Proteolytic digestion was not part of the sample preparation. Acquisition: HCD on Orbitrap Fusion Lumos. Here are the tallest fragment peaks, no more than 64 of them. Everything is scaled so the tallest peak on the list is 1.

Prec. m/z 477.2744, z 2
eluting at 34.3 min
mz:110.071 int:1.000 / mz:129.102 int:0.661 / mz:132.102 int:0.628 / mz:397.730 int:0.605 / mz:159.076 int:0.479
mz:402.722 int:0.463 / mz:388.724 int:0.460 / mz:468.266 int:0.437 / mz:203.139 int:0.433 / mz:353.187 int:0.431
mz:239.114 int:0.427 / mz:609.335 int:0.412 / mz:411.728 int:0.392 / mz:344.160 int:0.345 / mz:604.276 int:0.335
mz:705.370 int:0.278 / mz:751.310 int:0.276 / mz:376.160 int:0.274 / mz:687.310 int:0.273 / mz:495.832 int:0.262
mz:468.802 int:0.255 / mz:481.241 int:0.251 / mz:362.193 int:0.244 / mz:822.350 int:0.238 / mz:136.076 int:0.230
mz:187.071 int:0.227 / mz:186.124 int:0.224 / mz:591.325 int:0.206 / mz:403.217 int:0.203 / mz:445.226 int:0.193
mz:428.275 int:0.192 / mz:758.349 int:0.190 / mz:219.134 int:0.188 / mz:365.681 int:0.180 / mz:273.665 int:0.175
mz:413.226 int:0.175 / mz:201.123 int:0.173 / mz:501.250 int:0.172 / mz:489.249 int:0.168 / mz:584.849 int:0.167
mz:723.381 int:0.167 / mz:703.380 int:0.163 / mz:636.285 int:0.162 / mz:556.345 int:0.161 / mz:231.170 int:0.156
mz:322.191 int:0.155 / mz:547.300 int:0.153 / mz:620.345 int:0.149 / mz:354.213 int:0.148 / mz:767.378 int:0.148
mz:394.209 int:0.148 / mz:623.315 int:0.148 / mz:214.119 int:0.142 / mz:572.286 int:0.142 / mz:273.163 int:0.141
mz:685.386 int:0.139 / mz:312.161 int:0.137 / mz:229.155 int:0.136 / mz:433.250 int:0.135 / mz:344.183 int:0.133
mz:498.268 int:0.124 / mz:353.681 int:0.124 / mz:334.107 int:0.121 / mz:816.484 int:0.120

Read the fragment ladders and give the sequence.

For precursor m/z 477.2744 and charge 2+: neutral mass 952.534 Da.

y ions read from the C-terminal end; the starting point is water plus a proton (19.018):
y1 132.102: +113.084 = L/I
y2 231.170: +99.068 = V
y 816.484: +585.314 = residues not identified by this step
What is left from the last y ion to MH+: 137.06 = H

b series from the N-terminal end, starting value H+ (1.007):
b2 239.114: +238.107 = possibly H + T
b4 481.241: +242.127 = possibly E + L/I, or K + N
b5 609.335: +128.094 = K
b6 723.381: +114.046 = N
From the last b ion up to MH+ less water: 212.15 = possibly L/I + V

Across the two ladders, b 239.114 to the complement of y 816.484: 101.05 = T

Sequence with mass gaps: HT[242.127]KNVL. Mass does not tell L from I, so L stands for either.

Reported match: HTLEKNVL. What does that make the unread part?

242.127: LE, 242.127 by calculation
The whole peptide comes to 952.534 Da, against 952.534 measured.

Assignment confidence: 99%
Marked peaks:
110.071 → immonium H
132.102 → y(1)
402.722 → b(7)-H2O²⁺
468.266 → precursor-H2O²⁺
353.187 → b(6)-H2O²⁺
239.114 → b(2)
609.335 → b(5)
411.728 → b(7)²⁺
705.370 → b(6)-H2O
481.241 → b(4)
362.193 → b(6)²⁺
591.325 → b(5)-H2O
403.217 → b(7)-NH3²⁺
723.381 → b(6)
231.170 → y(2)
344.183 → internal TLE
353.681 → b(6)-NH3²⁺
816.484 → y(7)